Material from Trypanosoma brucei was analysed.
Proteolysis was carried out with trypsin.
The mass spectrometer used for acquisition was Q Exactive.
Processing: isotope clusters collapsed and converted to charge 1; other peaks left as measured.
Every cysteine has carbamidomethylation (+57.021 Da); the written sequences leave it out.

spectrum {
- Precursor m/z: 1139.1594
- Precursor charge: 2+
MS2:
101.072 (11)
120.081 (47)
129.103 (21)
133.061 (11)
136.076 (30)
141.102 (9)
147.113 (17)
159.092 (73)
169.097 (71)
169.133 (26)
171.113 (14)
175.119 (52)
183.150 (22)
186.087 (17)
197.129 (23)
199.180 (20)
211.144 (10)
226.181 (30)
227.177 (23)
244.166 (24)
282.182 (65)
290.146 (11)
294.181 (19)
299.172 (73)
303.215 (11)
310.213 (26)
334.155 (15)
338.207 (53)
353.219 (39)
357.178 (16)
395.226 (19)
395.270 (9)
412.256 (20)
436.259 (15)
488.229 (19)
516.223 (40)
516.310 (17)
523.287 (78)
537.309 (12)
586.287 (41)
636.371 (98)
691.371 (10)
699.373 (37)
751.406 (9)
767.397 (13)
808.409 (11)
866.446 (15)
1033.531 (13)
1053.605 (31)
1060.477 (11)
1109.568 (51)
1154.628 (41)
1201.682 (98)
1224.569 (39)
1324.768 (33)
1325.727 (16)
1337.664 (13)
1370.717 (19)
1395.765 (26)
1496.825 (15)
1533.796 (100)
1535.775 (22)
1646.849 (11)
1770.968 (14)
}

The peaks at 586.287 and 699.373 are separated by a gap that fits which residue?
gap=113.086; residue=leucine or isoleucine (L/I); residue mass=113.084

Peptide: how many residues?
A total of 22 residues.

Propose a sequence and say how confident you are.
1. IIPAIATTTAAVTGLALIEYFK - secure

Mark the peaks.
imm. F at 120.08; y1-H2O at 129.10; imm. Y at 136.08; y1 at 147.11; a2 at 199.18; b2 at 227.18; internal IPA at 282.18; y2 at 294.18; internal PAIA at 353.22; b4 at 395.27; y4 at 586.29; y5 at 699.37; y9 at 1053.61; y10 at 1154.63; y12 at 1324.77; y13 at 1395.77; y14 at 1496.83

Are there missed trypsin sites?
No, none.

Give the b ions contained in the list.
b2 and b4.

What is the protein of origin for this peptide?
Ubiquitin-like 1-activating enzyme E1A (Tb09.211.3610, Q38DE8), residues 1009 to 1030.

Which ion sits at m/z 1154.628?
It is y10 at m/z 1154.628: the last 10 residues (TGLALIEYFK), charge 1+.